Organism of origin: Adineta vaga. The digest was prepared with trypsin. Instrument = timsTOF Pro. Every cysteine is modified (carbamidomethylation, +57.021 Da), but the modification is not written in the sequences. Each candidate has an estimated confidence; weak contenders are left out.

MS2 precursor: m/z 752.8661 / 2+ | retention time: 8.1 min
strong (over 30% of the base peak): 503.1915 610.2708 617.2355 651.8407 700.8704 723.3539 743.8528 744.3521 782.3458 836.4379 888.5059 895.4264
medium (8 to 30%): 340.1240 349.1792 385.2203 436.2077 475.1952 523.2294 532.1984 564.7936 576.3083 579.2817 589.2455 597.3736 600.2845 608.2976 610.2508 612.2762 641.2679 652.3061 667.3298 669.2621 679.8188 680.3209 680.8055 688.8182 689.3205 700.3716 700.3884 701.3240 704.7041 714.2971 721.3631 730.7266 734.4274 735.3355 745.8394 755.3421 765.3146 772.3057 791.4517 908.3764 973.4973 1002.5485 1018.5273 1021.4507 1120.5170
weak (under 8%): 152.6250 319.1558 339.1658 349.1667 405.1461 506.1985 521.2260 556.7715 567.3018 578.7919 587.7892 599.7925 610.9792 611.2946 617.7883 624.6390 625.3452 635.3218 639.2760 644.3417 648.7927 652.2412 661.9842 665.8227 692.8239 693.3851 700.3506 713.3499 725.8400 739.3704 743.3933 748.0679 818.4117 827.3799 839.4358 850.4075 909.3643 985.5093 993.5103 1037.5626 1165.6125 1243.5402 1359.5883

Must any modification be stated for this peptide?
No modifications to list.

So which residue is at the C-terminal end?
Lysine, K.

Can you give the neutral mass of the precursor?
1503.718 Da = 2 × (m/z − 1.00728).

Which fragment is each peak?
  385.2203 y3
  597.3736 y5
  734.4274 y6
  791.4517 y7
  888.5059 y8
  1002.5485 y9
  1165.6125 y10
  651.8407 y11²⁺
  340.1240 b3
  503.1915 b4
  617.2355 b5
  714.2971 b6
  908.3764 b8
  1021.4507 b9
  1120.5170 b10
  611.2946 b11²⁺
  679.8188 b12²⁺
  985.5093 y9-NH3
  700.3506 y12-H2O²⁺
  475.1952 a4
  743.8528 p-H2O²⁺
  744.3521 p-NH3²⁺
  680.3209 b12²⁺ 13C

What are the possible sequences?
SDHYNPGHLVTHK
Est. probability: 0.99
Competing matches: none found

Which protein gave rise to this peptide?
alpha-L-fucosidase (EDS130_LOCUS20560, A0A814PWD3, Adineta ricciae), residues 270 to 282; it is shared, with other genes numbering 7.

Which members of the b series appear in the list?
b3, b4, b5, b6, b8, b9, b10, b11 and b12.

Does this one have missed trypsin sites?
Missed sites: 0.